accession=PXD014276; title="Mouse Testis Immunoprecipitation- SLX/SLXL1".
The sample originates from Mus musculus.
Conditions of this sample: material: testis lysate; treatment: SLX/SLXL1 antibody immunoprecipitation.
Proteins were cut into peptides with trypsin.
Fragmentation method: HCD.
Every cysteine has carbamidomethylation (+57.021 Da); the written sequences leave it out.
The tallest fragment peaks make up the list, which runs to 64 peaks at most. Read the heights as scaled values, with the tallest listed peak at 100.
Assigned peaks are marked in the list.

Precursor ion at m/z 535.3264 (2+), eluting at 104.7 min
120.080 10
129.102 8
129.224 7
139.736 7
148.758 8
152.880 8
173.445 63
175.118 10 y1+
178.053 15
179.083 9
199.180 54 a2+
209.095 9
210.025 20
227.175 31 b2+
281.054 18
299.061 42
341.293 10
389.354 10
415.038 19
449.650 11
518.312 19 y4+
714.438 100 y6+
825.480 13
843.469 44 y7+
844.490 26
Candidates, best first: {"LLEPVMIVR": "99%"}
Modified residues: none
Elemental formula: C49H88N12O12S
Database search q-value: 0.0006